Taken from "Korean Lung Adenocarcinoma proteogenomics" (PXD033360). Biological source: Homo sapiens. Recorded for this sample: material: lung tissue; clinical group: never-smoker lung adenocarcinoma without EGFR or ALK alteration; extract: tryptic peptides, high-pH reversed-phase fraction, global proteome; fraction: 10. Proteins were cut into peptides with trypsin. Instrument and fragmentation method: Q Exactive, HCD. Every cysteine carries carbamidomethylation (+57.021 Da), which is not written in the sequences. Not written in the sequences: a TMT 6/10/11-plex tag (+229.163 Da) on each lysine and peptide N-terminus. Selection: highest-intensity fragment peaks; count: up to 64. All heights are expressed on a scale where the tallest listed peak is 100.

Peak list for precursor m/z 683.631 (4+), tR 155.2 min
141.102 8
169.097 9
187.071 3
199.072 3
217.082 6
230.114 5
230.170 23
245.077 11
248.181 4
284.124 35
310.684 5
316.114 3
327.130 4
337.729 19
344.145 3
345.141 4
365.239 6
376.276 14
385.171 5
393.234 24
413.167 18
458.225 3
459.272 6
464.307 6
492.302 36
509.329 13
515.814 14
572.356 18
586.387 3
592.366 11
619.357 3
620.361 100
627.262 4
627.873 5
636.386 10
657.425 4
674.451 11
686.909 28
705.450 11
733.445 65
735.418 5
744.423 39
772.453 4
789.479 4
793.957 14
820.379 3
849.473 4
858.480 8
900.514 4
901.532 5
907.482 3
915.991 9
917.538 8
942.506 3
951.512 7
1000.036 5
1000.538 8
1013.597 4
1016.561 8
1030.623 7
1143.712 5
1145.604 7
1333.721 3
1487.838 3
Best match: YVQLPADEVDTQLLQDAARK
Reliability: 99%
Molecular formula: C115[13C]8H201N29[15N]2O38
Monoisotopic mass: 2730.4958 Da
Intensity explained: 95%
Species: Homo sapiens
Fragment annotation:
141.102 8 int PA-CO
169.097 9 int PA
187.071 3 int AD
199.072 3 int DT-H2O
217.082 6 int DT
230.114 5 int TQ
230.170 23 intact tag
245.077 11 int DE
248.181 4 ?
284.124 35 int PAD
310.684 5 ?
316.114 3 int ADE
327.130 4 int DTQ-H2O
337.729 19 y4^2+
344.145 3 int DEV
345.141 4 int DTQ
365.239 6 a1
376.276 14 y1
385.171 5 ?
393.234 24 b1
413.167 18 int PADE
458.225 3 int DTQL
459.272 6 y6^2+
464.307 6 a2
492.302 36 b2
509.329 13 ?
515.814 14 y7^2+
572.356 18 y8^2+
586.387 3 y3-NH3
592.366 11 a3
619.357 3 ?
620.361 100 b3
627.262 4 int PADEVD
627.873 5 y9-NH3^2+
636.386 10 y9^2+
657.425 4 y4-NH3
674.451 11 y4
686.909 28 y10^2+
705.450 11 a4
733.445 65 b4
735.418 5 y11-H2O^2+
744.423 39 y11^2+
772.453 4 y5-NH3
789.479 4 y5
793.957 14 y12^2+
820.379 3 ?
849.473 4 y13-H2O^2+
858.480 8 y13^2+
900.514 4 y6-NH3
901.532 5 b6
907.482 3 y14-NH3^2+
915.991 9 y14^2+
917.538 8 y6
942.506 3 y15-H2O^2+
951.512 7 y15^2+
1000.036 5 y16^2+
1000.538 8 y16^2+ 13C
1013.597 4 y7-NH3
1016.561 8 b7
1030.623 7 y7
1143.712 5 y8
1145.604 7 b8
1333.721 3 ?
1487.838 3 y11